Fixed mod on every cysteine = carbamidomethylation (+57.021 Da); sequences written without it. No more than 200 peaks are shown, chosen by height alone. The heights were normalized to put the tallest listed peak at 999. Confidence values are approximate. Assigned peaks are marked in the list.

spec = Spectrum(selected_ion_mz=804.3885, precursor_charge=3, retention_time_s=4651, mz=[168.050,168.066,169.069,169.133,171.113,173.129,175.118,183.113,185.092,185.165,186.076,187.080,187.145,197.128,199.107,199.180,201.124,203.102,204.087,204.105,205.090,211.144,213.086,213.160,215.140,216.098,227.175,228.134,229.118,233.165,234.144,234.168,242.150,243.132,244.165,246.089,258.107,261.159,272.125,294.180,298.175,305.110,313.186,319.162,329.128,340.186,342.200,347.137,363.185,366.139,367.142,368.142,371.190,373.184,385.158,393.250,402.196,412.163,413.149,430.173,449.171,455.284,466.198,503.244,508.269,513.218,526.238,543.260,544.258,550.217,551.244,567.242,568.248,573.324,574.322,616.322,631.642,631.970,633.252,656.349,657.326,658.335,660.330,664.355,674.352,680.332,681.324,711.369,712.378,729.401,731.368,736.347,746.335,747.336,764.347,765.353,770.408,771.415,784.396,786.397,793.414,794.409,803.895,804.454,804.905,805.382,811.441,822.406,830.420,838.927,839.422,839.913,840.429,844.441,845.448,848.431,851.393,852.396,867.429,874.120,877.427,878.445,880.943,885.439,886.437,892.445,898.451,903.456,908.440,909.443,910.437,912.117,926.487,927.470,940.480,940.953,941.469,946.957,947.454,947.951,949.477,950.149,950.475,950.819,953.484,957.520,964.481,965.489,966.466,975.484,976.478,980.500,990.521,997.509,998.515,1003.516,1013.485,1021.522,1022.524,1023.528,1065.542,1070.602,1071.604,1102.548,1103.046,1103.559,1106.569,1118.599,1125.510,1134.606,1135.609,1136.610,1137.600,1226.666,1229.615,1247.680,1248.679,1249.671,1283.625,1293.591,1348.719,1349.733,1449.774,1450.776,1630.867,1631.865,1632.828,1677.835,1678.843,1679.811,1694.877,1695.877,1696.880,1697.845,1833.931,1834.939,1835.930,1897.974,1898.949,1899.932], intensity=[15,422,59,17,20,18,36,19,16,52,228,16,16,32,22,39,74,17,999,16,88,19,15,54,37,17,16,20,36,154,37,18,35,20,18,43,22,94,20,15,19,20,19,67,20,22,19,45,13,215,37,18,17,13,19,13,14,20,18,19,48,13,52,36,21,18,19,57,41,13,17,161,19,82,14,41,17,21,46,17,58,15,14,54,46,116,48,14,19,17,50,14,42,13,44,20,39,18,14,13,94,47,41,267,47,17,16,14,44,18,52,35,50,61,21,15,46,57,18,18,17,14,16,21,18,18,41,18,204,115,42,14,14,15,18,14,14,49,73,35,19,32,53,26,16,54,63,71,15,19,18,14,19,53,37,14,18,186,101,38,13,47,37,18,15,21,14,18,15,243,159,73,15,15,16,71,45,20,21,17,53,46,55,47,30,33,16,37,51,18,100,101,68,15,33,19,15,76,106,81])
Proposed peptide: unidentified
Measured neutral mass: 2410.144 Da

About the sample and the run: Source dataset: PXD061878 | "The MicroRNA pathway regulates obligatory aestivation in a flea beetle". Organism(s): Psylliodes chrysocephalus. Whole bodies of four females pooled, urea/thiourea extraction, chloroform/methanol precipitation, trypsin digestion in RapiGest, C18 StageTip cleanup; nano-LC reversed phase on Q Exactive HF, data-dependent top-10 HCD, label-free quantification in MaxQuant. Experimental condition: material: whole body, adult females (pool of 4). Protein digestion was performed with trypsin. Fragmentation | HCD.